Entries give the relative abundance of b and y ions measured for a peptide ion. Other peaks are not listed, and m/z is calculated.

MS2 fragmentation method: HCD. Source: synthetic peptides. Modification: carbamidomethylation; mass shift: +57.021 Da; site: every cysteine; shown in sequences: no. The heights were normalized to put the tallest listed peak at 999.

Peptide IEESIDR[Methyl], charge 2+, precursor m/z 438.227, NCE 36
189.135: 939 [y1], 243.134: 340 [b2], 304.162: 250 [y2], 417.246: 130 [y3], 504.278: 599 [y4],
633.320: 999 [y5], 762.363: 859 [y6]

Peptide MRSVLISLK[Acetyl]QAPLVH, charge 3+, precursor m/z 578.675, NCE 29
156.077: 739 [y1], 233.145: 170 [y4²⁺], 255.145: 260 [y2], 394.228: 50 [b7²⁺], 417.745: 410 [y7²⁺],
465.282: 999 [y4], 535.823: 60 [b9²⁺], 536.319: 679 [y5], 587.333: 589 [b5], 664.378: 500 [y6],
700.417: 629 [b6], 787.449: 549 [b7], 834.483: 480 [y7], 900.534: 490 [b8], 947.567: 50 [y8],
1070.639: 180 [b9]

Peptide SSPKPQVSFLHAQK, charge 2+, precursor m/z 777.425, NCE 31
147.113: 30 [y1], 175.071: 10 [b2], 272.124: 10 [b3], 275.171: 70 [y2], 346.208: 120 [y3],
400.219: 30 [b4], 465.264: 10 [y8²⁺], 483.267: 140 [y4], 497.272: 10 [b5], 577.819: 300 [y10²⁺],
596.352: 40 [y5], 604.825: 50 [b11²⁺], 625.330: 10 [b6], 640.343: 60 [b12²⁺], 641.867: 60 [y11²⁺],
690.393: 400 [y12²⁺], 704.373: 80 [b13²⁺], 724.399: 20 [b7], 733.909: 40 [y13²⁺], 743.420: 40 [y6],
830.452: 130 [y7], 929.520: 80 [y8], 958.499: 20 [b9], 1057.579: 30 [y9], 1071.583: 40 [b10],
1154.632: 999 [y10], 1208.642: 50 [b11], 1279.679: 50 [b12], 1282.727: 40 [y11], 1379.779: 20 [y12]

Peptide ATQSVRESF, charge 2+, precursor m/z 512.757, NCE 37
166.086: 250 [y1], 173.092: 150 [b2], 253.118: 80 [y2], 382.161: 10 [y3], 388.183: 10 [b4],
538.262: 200 [y4], 637.330: 240 [y5], 643.352: 30 [b6], 724.362: 999 [y6], 772.395: 20 [b7],
852.421: 569 [y7], 859.427: 20 [b8], 953.469: 40 [y8]

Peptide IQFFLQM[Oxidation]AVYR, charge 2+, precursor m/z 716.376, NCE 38
175.119: 230 [y1], 242.150: 999 [b2], 338.182: 198 [y2], 389.218: 241 [b3], 437.251: 88 [y3],
508.288: 230 [y4], 536.287: 44 [b4], 655.323: 143 [y5], 783.382: 209 [y6], 896.466: 176 [y7],
1043.534: 132 [y8], 1190.603: 132 [y9]

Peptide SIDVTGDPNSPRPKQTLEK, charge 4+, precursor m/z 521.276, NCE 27
147.113: 20 [y1], 201.123: 270 [b2], 276.155: 20 [y2], 316.150: 330 [b3], 415.219: 40 [b4],
465.597: 320 [y12³⁺], 490.287: 10 [y4], 503.939: 30 [y13³⁺], 516.266: 30 [b5], 522.946: 30 [y14³⁺],
548.827: 70 [y9²⁺], 556.629: 320 [y15³⁺], 589.651: 40 [y16³⁺], 592.343: 80 [y10²⁺], 627.994: 30 [y17³⁺],
649.365: 60 [y11²⁺], 688.315: 10 [b7], 697.891: 929 [y12²⁺], 755.405: 140 [y13²⁺], 783.915: 490 [y14²⁺],
834.439: 999 [y15²⁺]

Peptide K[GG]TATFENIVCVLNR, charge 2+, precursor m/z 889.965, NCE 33
175.119: 190 [y1], 289.162: 250 [y2], 344.193: 230 [b2], 402.246: 430 [y3], 415.230: 270 [b3],
501.314: 180 [y4], 516.278: 150 [b4], 661.345: 659 [y5], 663.346: 160 [b5], 760.413: 829 [y6],
792.389: 130 [b6], 873.497: 360 [y7], 987.540: 749 [y8], 1116.583: 839 [y9], 1118.584: 160 [b9],
1263.651: 999 [y10], 1364.699: 779 [y11], 1435.736: 939 [y12], 1536.784: 350 [y13]

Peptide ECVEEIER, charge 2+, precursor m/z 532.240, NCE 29
175.119: 170 [y1], 290.081: 180 [b2], 304.162: 220 [y2], 387.703: 50 [y6²⁺], 389.149: 20 [b3],
417.246: 310 [y3], 467.719: 50 [y7²⁺], 546.288: 470 [y4], 675.331: 999 [y5], 774.399: 739 [y6],
934.430: 40 [y7]